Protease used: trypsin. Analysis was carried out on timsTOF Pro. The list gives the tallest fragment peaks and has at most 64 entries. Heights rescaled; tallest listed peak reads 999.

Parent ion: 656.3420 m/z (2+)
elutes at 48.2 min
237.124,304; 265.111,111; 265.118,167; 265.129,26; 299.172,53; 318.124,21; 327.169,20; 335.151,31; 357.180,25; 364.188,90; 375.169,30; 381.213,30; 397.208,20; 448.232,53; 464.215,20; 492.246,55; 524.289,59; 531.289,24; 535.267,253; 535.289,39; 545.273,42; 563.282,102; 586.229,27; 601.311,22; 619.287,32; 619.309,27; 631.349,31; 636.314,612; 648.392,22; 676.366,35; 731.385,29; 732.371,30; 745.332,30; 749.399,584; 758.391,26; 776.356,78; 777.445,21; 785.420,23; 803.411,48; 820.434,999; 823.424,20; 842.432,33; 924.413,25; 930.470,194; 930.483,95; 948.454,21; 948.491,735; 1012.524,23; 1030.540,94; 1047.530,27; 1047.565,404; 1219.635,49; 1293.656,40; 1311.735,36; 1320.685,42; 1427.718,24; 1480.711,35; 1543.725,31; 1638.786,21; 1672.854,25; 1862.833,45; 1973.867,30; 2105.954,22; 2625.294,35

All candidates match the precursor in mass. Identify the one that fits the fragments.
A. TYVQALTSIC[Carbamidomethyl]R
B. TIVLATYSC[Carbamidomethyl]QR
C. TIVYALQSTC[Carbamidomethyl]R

Candidate A: TYVQALTSIC[Carbamidomethyl]R.

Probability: 0.99
Annotation:
mz,ion
335.151,y(2)
448.232,y(3)
535.267,y(4)
636.314,y(5)
749.399,y(6)
820.434,y(7)
948.491,y(8)
1047.565,y(9)
524.289,y(9)²⁺
265.118,b(2)
364.188,b(3)
492.246,b(4)
563.282,b(5)
676.366,b(6)
318.124,y(2)-NH3
619.287,y(5)-NH3
731.385,y(6)-H2O
732.371,y(6)-NH3
803.411,y(7)-NH3
930.483,y(8)-H2O
1030.540,y(9)-NH3
545.273,b(5)-H2O
237.124,a(2)
535.289,a(5)
299.172,internal VQA